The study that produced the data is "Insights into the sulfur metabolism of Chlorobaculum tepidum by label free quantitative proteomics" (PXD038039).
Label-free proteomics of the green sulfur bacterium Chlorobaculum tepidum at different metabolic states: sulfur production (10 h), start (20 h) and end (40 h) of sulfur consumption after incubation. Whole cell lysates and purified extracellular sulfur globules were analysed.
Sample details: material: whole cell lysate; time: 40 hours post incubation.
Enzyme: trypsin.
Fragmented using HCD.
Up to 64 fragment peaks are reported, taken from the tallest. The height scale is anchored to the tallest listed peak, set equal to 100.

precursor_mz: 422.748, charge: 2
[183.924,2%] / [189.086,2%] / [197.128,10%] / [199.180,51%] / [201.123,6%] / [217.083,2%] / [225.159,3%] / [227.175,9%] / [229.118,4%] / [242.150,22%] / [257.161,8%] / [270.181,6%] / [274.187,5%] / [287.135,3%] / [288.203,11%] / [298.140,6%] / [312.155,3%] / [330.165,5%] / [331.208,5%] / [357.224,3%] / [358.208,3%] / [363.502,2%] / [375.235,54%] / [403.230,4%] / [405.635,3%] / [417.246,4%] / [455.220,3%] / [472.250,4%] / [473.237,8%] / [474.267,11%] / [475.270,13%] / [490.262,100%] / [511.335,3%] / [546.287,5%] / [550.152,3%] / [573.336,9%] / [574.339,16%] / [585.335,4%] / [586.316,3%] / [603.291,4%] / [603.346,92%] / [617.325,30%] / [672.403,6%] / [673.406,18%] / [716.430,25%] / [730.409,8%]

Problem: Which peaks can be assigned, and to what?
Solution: 274.187 y2 +VR | 375.235 y3 +T | 490.262 y4 +D | 603.346 y5 +I | 716.430 y6 +L | 242.150 b3 +GAL | 257.161 y2-17 | 357.224 y3-18 | 358.208 y3-17 | 472.250 y4-18 | 473.237 y4-17 | 585.335 y5-18 | 586.316 y5-17 | 189.086 internal DT-28 | 199.180 internal LI-28 | 201.123 internal TV | 217.083 internal DT | 227.175 internal LI | 229.118 internal ID | 312.155 internal IDT-18 | 330.165 internal IDT

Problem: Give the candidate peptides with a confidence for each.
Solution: GALIDTVR
Chance of being right: 99%
Likely interfering peptide: GIVVAVER (2+, m/z 421.76): 270.181 b3 | 403.230 y3 | 474.267 y4 | 573.336 y5 | 672.403 y6